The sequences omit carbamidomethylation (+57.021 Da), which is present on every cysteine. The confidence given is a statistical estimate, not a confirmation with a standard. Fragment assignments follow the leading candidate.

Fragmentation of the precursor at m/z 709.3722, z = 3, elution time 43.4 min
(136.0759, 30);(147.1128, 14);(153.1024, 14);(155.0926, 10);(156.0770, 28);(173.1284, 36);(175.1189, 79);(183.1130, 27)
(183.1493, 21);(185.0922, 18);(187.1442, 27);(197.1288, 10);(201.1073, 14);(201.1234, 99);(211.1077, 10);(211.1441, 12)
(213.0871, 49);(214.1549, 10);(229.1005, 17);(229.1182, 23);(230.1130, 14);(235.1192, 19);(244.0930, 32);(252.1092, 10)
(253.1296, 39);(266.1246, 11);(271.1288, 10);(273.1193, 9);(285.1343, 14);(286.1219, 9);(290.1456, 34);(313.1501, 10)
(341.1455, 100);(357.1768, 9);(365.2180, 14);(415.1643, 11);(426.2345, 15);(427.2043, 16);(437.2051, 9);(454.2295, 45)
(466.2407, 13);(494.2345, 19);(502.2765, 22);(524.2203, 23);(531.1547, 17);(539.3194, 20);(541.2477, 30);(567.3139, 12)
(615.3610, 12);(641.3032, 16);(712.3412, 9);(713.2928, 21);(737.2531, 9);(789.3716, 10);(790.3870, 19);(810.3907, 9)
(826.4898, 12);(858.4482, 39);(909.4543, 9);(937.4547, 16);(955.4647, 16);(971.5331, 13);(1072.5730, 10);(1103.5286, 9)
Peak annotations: y1 at 147.1128 | y3 at 365.2180 | y3^2+ at 183.1130 | y4 at 502.2765 | y5 at 615.3610 | y8 at 858.4482 | y9 at 971.5331 | y10 at 1072.5730 | b2 at 229.1182 | b9 at 955.4647 | b2-H2O at 211.1077 | b8-H2O at 790.3870 | b9-H2O at 937.4547 | a2 at 201.1234 | int GAD at 244.0930 | int HAG at 266.1246 | int IGAD at 357.1768
Peptide candidates: {"EVVTNHAGFVTIGADLHFAK": 0.90}
Molecular formula: C97H148N26O28
Theoretical neutral mass: 2125.0956 Da
Precursor mass error: -0.4 ppm
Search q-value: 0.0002
Organism: Equus caballus
Precursor neutral mass: 2125.095 Da
Order not shown by the fragments: E1-V2, V3-F9, G13-D15, F18-A19

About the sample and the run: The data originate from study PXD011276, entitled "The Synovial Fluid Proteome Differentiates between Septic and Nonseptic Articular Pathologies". The analysed material came from Equus caballus. Recorded for this sample: material: synovial fluid; health: healthy; collection: post mortem, abattoir; extract: ProteoMiner low-abundance protein enrichment, on-bead tryptic digest. The digesting enzyme was trypsin. For these measurements the instrument was Q Exactive.